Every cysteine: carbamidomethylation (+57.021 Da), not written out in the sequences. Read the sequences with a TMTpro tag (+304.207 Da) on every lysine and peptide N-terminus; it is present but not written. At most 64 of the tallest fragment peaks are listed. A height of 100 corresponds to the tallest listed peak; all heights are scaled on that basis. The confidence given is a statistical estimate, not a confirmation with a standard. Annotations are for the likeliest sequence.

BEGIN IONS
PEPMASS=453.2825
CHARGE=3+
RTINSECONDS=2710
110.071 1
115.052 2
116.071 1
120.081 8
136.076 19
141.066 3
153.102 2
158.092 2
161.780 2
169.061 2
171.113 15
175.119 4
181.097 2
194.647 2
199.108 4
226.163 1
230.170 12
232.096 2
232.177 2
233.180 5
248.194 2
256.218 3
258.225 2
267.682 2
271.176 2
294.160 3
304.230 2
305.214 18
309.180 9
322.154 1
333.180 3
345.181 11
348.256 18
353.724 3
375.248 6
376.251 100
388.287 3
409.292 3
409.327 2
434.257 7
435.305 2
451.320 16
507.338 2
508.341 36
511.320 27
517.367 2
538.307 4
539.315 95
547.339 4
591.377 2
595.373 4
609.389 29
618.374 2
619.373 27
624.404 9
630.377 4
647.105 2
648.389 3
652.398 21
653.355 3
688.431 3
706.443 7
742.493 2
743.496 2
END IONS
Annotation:
mz,ion
451.320,y1
226.163,y1^2
508.341,y2
609.389,y3
706.443,y4
353.724,y4^2
376.251,b1
539.315,b2
652.398,b3
591.377,y3-18
688.431,y4-18
348.256,a1
511.320,a2
624.404,a3
171.113,internal PT-28
181.097,internal PT-18
199.108,internal PT
136.076,immonium Y
305.214,whole tag
Sequence: AYLPTGK
How sure: confident, 98%
Formula: C51[13C]14H106N10[15N]4O16; Theoretical neutral mass: 1356.8262 Da; Error: -0.4 ppm; Bonds covered: 6 of 6; Species: Homo sapiens; Order not shown by the fragments: none

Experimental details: Sample: Homo sapiens. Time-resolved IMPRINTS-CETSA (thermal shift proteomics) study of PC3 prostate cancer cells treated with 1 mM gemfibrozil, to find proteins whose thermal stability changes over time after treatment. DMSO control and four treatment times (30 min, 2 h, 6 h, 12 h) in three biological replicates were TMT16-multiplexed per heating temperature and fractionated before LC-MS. Conditions of this sample: strain: PC3; fraction: 17. The sample was digested using trypsin. Fragmentation: HCD; instrument: Q Exactive.